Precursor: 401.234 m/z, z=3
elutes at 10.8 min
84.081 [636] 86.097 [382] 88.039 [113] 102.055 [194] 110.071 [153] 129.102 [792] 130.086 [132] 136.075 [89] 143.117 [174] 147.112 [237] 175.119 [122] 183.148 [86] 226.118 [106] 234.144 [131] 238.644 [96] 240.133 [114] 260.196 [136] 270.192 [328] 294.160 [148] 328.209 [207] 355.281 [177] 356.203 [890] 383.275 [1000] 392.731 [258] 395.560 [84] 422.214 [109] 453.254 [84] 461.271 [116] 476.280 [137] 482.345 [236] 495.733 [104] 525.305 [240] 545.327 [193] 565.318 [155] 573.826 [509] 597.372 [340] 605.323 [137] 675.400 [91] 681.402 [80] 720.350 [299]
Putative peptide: RIIVDENKSK, probability 0.99
Modifications: none | Molecular formula: C51H92N16O17 | Calculated monoisotopic mass: 1200.6826 Da | Bonds covered: 7 of 9 | Protein: Apolipophorins (100120378, A0A7M7G5E8) | Taxon: Nasonia vitripennis | Neutral mass: 1200.680 Da
Explained peaks: 84.081 [imm(K-NH3)] | 86.097 [imm(L/I)] | 88.039 [imm(D)] | 102.055 [imm(E)] | 129.102 [y1-H2O] | 130.086 [y1-NH3] | 147.112 [y1] | 234.144 [y2] | 238.644 [y4^2] | 270.192 [b2] | 294.160 [y5-H2O^2] | 355.281 [a3] | 383.275 [b3] | 395.560 [prec-NH3^3] | 476.280 [y4] | 482.345 [b4] | 597.372 [b5] | 605.323 [y5] | 720.350 [y6]

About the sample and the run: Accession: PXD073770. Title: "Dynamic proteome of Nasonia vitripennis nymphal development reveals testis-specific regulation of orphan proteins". The sample was prepared from Nasonia vitripennis. The enzyme used for digestion was trypsin. Tandem mass spectra were obtained on Q Exactive HF.